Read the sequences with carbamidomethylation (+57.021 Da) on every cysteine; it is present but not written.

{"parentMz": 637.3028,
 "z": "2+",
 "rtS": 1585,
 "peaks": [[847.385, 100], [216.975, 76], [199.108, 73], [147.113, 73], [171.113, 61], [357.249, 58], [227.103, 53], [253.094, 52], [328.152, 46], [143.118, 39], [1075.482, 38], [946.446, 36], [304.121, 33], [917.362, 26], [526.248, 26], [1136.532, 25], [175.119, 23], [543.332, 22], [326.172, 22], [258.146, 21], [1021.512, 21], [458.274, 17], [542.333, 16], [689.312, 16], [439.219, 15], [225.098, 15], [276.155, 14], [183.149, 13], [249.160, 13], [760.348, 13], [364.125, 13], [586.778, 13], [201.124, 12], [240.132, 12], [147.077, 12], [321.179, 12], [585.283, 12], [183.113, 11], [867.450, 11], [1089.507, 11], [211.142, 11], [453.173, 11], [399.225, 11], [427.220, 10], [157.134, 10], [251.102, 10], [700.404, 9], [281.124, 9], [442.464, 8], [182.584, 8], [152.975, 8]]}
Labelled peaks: y1+ 147.11, y2+ 276.16, y3+ 439.22, y4+ 526.25, y5+ 689.31, y6+ 760.35, y7+ 847.39, y8+ 946.45, y9+ 1075.48, y10++ 586.78, b2+ 199.11, b3+ 328.15, b4+ 427.22, b6+ 585.28, y2-H2O+ 258.15, a2+ 171.11, a4+ 399.23, internal-PE 227.10, internal-YS 251.10, internal-PEV 326.17
Best hit: TPEVSAYSYEK [99%]
PTMs: none | Elemental formula: C57H84N12O21 | Precursor mass error: +2.9 ppm | Intensity explained: 52% | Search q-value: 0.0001 | Protein match: Microtubule associated protein 1B (MAP1B, A0A3Q1MTY6) | Species: Bos taurus | Precursor neutral mass: 1272.591 Da | Stretches of unproven order: none

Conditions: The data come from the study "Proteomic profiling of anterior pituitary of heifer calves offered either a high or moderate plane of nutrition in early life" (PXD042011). The sample material stems from Bos taurus. Sample conditions: material: anterior pituitary; treatment: high plane of nutrition; time: 21 weeks of age. Peptides were produced with trypsin as the protease. Fragment spectra were generated by HCD and measured on Q Exactive HF.